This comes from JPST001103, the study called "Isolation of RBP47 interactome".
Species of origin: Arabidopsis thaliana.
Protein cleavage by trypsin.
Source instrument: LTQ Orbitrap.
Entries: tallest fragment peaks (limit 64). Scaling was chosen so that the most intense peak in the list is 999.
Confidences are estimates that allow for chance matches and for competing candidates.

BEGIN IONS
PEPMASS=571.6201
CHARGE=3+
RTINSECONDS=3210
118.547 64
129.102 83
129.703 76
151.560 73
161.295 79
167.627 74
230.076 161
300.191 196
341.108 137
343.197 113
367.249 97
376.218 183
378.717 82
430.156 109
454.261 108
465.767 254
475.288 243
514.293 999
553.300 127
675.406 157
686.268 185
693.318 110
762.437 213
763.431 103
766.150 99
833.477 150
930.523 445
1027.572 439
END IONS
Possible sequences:
* GGDAEQQPPASSLVGATK	0.99
Matched intensity: 76%
Backbone bonds with an ion: 9 of 17
Measured neutral mass: 1711.838 Da
Residues whose order the peaks leave open: G1-D3, A4-E5, S12-L13, G15-K18
Assigned peaks: y11++ = 514.293 | y10 = 930.523 | y11 = 1027.572 | y10++ = 465.767 | y5 = 475.288 | y8 = 762.437 | SLV internal = 300.191 | b7 = 686.268 | y4 = 376.218 | b3 = 230.076 | y7 = 675.406 | y9 = 833.477 | PPASSL internal = 553.300 | b5 = 430.156 | y1-H2O = 129.102